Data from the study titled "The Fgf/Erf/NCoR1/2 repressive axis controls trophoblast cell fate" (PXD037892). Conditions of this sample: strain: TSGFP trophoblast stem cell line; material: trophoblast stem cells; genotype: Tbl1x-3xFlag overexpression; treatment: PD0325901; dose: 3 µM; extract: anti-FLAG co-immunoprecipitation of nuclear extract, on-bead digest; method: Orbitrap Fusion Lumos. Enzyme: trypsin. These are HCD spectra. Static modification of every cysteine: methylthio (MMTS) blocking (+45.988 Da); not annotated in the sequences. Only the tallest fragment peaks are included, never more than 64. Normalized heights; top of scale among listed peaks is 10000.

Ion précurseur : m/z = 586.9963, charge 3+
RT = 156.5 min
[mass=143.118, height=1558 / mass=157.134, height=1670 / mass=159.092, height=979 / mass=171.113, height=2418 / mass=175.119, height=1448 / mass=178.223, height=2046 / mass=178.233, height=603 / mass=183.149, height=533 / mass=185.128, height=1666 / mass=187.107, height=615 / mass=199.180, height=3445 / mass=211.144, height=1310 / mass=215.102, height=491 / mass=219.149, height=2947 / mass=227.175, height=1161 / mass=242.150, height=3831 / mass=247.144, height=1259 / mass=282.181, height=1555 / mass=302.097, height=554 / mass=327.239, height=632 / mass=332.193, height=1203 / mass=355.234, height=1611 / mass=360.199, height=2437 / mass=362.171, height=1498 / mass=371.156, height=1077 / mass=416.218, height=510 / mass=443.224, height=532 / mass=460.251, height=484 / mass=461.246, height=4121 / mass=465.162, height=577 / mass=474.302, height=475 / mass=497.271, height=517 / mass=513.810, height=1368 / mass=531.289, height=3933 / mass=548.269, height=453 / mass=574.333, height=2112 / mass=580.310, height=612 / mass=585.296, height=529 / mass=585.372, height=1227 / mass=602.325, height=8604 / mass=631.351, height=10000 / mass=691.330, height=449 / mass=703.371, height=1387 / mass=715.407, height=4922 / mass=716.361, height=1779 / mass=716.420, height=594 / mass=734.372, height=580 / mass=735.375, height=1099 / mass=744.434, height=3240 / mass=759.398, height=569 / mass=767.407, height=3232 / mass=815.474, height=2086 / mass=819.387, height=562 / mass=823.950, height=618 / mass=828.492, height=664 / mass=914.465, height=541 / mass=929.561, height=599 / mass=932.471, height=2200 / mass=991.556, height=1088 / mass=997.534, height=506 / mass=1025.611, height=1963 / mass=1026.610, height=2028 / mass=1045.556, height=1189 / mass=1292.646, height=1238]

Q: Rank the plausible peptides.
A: GLALLNGEYLLAAQQGK
Confidence: confident
Other possibilities: -

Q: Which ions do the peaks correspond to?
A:
143.118  a2
171.113  b2
187.107  y2-NH3
242.150  b3
327.239  a4
332.193  y3
355.234  b4
443.224  y4-NH3
460.251  y4
531.289  y5
580.310  y11-H2O(2+)
585.296  y6-NH3
602.325  y6
715.407  y7
828.492  y8
914.465  b9-NH3
991.556  y9

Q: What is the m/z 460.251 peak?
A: The peak at m/z 460.251 comes from y4, that is, the last 4 residues (QQGK), charge 1+.